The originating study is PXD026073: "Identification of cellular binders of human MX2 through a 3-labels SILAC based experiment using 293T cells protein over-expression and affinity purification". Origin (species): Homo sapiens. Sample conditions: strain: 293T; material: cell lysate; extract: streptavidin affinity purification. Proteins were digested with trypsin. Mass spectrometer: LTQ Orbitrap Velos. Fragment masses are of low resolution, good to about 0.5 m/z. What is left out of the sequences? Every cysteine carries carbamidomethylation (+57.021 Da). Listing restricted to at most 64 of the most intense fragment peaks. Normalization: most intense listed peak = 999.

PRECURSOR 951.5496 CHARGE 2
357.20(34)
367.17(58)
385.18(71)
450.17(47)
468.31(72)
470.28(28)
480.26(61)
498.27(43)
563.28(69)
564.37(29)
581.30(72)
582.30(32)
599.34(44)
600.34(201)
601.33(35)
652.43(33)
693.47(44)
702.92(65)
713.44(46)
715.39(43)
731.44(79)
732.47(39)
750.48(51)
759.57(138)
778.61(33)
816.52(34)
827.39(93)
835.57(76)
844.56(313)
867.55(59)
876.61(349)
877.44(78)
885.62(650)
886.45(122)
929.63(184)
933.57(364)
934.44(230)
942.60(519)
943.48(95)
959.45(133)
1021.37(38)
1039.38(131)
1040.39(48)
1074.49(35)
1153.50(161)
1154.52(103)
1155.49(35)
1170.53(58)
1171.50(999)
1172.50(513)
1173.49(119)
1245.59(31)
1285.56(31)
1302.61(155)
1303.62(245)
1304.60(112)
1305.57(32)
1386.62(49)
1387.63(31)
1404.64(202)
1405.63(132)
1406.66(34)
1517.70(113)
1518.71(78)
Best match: TIGILTK(+4.03)PDLMDR(+6.02)GTEK(+4.03) (99%)
Elemental formula: C75[13C]6H134[2H]8N22O27S
Mass error: +0.4 ppm
Backbone bonds with an ion: 10 of 16
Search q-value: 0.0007
Source protein: Interferon-induced GTP-binding protein Mx2 (MX2, P20592)
Protein positions: 289-305
Precursor neutral mass: 1901.085 Da
Residues whose order the peaks leave open: T1-I2, G3-I4, L10-M11, R13-E16
Peak assignments: a4 = 357.20 | b4-H2O = 367.17 | b4 = 385.18 | a5 = 470.28 | b5-H2O = 480.26 | b5 = 498.27 | b6-H2O = 581.30 | b6 = 599.34 | y5 = 600.34 | y5+i = 601.33 | y11^2 = 652.43 | y12^2 = 702.92 | b7-H2O = 713.44 | y6 = 715.39 | b7 = 731.44 | b7+i = 732.47 | y13^2 = 759.57 | y15^2 = 844.56 | b16^2 = 876.61 | prec-H2O^2 = 942.60 | y8 = 959.45 | y9 = 1074.49 | y10-H2O = 1153.50 | b11-NH3 = 1170.53 | y10 = 1171.50 | y10+i = 1172.50 | b12 = 1302.61 | y11 = 1303.62 | y11+i = 1304.60 | y12-H2O = 1386.62 | y12 = 1404.64 | y12+i = 1405.63 | y13 = 1517.70 | y13+i = 1518.71